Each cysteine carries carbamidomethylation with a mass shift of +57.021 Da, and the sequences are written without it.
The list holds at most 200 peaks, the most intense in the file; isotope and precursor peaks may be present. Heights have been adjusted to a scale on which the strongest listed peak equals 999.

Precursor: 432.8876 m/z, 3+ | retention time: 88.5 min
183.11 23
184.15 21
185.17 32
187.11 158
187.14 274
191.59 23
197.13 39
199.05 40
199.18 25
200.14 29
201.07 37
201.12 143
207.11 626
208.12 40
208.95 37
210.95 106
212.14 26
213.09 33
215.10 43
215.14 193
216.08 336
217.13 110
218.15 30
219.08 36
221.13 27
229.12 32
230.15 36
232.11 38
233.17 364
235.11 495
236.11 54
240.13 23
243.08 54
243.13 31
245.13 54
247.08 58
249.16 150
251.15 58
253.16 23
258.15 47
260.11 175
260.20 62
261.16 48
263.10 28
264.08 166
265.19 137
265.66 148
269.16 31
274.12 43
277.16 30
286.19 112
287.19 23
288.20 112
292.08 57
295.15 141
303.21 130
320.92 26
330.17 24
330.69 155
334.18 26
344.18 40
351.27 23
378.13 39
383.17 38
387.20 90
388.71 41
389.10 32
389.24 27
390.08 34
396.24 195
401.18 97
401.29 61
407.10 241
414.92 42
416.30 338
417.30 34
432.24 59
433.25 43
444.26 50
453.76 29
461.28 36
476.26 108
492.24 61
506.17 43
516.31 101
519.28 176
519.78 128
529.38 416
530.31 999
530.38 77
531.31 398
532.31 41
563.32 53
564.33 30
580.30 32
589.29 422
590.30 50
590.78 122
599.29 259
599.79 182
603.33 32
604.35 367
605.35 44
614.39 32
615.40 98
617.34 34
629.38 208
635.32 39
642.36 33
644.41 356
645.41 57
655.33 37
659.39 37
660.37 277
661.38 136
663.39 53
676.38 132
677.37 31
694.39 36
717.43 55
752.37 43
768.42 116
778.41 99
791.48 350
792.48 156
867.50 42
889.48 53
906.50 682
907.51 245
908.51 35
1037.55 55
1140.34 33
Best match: VCMDFN(deam)IIRK
ID confidence: 99%
Modified residues: deamidation on N6
Molecular formula: C56H93N15O16S2
Calculated monoisotopic mass: 1295.6366 Da
Mass error: +3.4 ppm
Matched intensity: 30%
Cleavages seen: 8 of 9
From protein: Isoleucine--tRNA ligase, cytoplasmic (IARS1, P41252)
Species: Homo sapiens
Measured neutral mass: 1295.641 Da
Fragment assignments:
| m/z | ion |
|---|---|
| 200.14 | y3-NH3++ |
| 232.11 | a2 |
| 260.11 | b2 |
| 265.19 | y4++ |
| 286.19 | y2-NH3 |
| 287.19 | y2-NH3 isotope |
| 303.21 | y2 |
| 378.13 | internal DFN(deam) |
| 396.24 | y6++ |
| 407.10 | internal CMD |
| 416.30 | y3 |
| 417.30 | y3 isotope |
| 453.76 | y7++ |
| 506.17 | b4 |
| 529.38 | y4 |
| 530.38 | y4 isotope |
| 599.29 | y9++ |
| 599.79 | y9++ isotope |
| 644.41 | y5 |
| 645.41 | y5 isotope |
| 791.48 | y6 |
| 792.48 | y6 isotope |
| 889.48 | y7-NH3 |
| 906.50 | y7 |
| 907.51 | y7 isotope |
| 908.51 | y7 2nd isotope |
| 1037.55 | y8 |

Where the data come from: Species of origin: Homo sapiens. Protein digestion was performed with trypsin. The spectra were recorded with HCD fragmentation.